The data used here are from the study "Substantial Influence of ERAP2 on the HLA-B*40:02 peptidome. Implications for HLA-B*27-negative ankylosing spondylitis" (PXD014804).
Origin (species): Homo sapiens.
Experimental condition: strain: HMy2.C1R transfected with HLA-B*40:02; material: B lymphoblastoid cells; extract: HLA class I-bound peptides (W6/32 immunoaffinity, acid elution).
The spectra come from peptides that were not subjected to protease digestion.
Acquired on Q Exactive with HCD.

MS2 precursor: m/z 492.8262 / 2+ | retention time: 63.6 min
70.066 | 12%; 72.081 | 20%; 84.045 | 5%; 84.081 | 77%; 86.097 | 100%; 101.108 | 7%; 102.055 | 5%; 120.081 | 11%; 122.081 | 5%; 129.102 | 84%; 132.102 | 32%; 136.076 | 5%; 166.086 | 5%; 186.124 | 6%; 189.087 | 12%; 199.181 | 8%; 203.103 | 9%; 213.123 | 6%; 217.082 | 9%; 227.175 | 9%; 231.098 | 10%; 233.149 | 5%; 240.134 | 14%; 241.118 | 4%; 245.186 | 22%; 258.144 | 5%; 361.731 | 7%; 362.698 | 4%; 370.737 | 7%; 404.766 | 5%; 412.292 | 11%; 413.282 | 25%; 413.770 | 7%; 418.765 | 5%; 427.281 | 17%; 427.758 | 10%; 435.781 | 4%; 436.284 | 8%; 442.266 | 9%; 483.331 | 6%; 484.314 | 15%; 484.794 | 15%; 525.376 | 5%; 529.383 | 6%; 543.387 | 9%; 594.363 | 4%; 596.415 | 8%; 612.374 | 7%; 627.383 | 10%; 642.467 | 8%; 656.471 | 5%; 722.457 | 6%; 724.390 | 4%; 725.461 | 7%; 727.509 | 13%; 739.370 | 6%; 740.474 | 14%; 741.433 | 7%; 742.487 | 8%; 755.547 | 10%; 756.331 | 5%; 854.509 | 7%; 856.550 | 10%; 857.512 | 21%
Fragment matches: 132.102: y1 +L | 245.186: y2 +L | 543.387: y5 +GKL | 656.471: y6 +I | 727.509: y7 +A | 856.550: y8 +E | 258.144: b2 +KE | 442.266: b4 +AI | 627.383: b6 +GK | 740.474: b7 +L | 370.737: b7++ | 427.281: b8++ +L | 227.175: y2-H2O | 240.134: b2-H2O | 241.118: b2-NH3 | 213.123: b4-NH3++ | 722.457: b7-H2O | 361.731: b7-H2O++ | 418.765: b8-NH3++ | 101.108: a1 | 484.314: prec-NH3++ | 412.292: internal IGKL | 84.045: E-H2O immonium | 84.081: K-NH3 immonium | 86.097: L/I immonium | 102.055: E immonium
Plausible peptides: {"KEAIGKLLL": 0.99}
Molecular formula: C46H85N11O12; Precursor error: -0.1 ppm; Matched intensity: 52%; Bonds covered: 7 of 8; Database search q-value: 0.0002; From protein: Cadherin-like and PC-esterase domain-containing protein 1 (CPED1, A4D0V7)